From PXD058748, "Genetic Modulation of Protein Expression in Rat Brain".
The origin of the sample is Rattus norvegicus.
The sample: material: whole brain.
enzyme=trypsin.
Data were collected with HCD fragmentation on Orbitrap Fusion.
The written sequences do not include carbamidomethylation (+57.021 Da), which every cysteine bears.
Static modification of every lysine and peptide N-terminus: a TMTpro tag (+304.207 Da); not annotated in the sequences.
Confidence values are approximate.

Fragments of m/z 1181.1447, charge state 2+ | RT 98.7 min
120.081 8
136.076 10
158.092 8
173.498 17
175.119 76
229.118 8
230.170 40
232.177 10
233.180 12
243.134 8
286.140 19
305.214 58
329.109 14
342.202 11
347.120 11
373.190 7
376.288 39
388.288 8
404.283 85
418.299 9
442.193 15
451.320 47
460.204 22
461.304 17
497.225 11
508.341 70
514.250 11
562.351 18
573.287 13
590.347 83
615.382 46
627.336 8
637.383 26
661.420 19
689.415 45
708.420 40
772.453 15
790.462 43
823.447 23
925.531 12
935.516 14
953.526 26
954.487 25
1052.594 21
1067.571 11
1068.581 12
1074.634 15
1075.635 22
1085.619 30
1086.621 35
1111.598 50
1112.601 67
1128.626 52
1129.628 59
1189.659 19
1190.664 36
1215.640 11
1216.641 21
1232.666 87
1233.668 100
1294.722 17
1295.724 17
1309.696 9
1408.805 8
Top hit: VGEVTYVELLMDAEGK
Certainty: very high, 99%
Error: -1.9 ppm; Intensity explained: 46%; Bond coverage: 14 of 15; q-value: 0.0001; Protein match: Heterogeneous nuclear ribonucleoprotein M (Hnrnpm, Q62826); Location: 94-109; Organism: Rattus norvegicus; Precursor neutral mass: 2360.275 Da; Order not shown by the fragments: E8-L9
Fragment ions: 451.32: y1+ +K, 508.34: y2+ +G, 637.38: y3+ +E, 708.42: y4+ +A, 823.45: y5+ +D, 954.49: y6+ +M, 1067.57: y7+ +L, 1309.70: y9+ +EL, 404.28: b1+ +V, 461.30: b2+ +G, 590.35: b3+ +E, 689.42: b4+ +V, 790.46: b5+ +T, 953.53: b6+ +Y, 1052.59: b7+ +V, 1294.72: b9+ +EL, 772.45: b5-H2O+, 935.52: b6-H2O+, 376.29: a1+, 562.35: a3+, 661.42: a4+, 925.53: a6+, 286.14: int. GEV, 342.20: int. VEL, 136.08: Y immonium, 305.21: whole tag, 1068.58: y7+ 13C, 1295.72: b9+ 13C